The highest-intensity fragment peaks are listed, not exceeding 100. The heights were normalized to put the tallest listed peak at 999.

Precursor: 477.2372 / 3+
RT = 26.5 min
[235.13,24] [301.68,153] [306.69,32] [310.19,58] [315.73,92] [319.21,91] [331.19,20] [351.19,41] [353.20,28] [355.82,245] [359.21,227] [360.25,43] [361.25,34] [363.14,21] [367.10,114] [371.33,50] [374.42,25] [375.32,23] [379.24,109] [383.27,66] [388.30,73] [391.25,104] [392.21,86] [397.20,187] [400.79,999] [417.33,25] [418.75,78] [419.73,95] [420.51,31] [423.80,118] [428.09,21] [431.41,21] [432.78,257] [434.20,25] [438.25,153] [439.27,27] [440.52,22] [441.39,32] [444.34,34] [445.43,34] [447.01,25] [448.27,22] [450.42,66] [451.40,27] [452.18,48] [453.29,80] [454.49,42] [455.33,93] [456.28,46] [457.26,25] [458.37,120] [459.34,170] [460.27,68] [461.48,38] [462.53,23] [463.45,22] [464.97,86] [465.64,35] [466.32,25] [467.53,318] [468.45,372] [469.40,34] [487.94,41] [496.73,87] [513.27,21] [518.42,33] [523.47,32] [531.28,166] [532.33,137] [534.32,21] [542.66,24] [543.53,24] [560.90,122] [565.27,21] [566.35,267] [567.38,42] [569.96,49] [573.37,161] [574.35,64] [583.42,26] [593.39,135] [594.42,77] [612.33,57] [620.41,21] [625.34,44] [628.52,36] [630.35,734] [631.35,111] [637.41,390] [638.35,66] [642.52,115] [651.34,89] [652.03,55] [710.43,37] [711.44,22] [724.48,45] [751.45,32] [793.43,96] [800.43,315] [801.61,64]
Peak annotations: 310.19 y2 | 315.73 b6++ | 319.21 y6++ | 367.10 y3 | 397.20 b7++ | 400.79 y7++ | 423.80 b8-H2O++ | 432.78 b8++ | 438.25 y4 | 439.27 y4 iso1 | 496.73 b9++ | 531.28 b5 | 560.90 b11++ | 566.35 y5 | 567.38 y5 iso1 | 630.35 b6 | 631.35 b6 iso1 | 637.41 y6 | 638.35 y6 iso1 | 642.52 b12++ | 793.43 b7 | 800.43 y7 | 801.61 y7 iso1
Interpretation: DKTEGVYAQAGYK
Reliability: almost certain
Other contenders: none found
Error: +0.9 ppm
Backbone bonds with an ion: 8 of 12
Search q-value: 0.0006
Protein: TldD protein (SAMN02745229_01034, A0A1M5WJA1)
Residues the ladder does not order: D1-G5

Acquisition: Synthetic consortia of gut-derived bacteria were grown as single cultures, pairwise cultures and four-member communities in YCFA medium with wheat straw fiber or fructose as the carbon source. Proteomes of cell pellets and supernatants were profiled to test how community partners, versus carbon source, shape each species' protein abundance and functional overlap. Recorded for this sample: medium: YCFA medium. Protease for the digest: trypsin. Precursor fragmentation: CID. Fragment masses are of low resolution, good to about 0.5 m/z.